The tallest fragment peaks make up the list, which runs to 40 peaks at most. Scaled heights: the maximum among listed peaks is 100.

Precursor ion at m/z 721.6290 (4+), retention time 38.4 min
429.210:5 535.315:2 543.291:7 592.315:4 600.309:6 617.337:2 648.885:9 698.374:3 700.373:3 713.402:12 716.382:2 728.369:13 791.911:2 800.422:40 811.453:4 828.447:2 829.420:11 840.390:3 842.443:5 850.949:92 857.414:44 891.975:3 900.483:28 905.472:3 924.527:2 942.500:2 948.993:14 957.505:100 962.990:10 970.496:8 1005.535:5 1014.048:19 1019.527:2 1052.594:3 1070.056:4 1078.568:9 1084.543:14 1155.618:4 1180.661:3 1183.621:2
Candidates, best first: {"GRDTLGQEINVTC(+71.04)EVQQLLGNNRVR": "about even"}
Precursor neutral mass: 2882.487 Da
Assignments:
b8++	429.210
y9++	535.315
b5	543.291
b11++	592.315
b6	600.309
y11++	648.885
y6-NH3	698.374
a7	700.373
y12++	713.402
b7	728.369
y13-NH3++	791.911
y13++	800.422
y7-NH3	811.453
a8	829.420
b8-NH3	840.390
y14-NH3++	842.443
y14++	850.949
b8	857.414
y15-NH3++	891.975
y15++	900.483
a9	942.500
y16-NH3++	948.993
y16++	957.505
b9	970.496
y17-NH3++	1005.535
y17++	1014.048
y9-NH3	1052.594
y18-NH3++	1070.056
y18++	1078.568
b10	1084.543
a11	1155.618
y10-NH3	1180.661
b11	1183.621

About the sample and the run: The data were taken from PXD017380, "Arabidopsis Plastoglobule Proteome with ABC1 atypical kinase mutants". This one is from Arabidopsis thaliana. Conditions of this sample: strain: Col-0; time: 2.5 weeks growth; medium: soil, 16 hour photoperiod. enzyme=trypsin. The mass spectrometer was Q Exactive.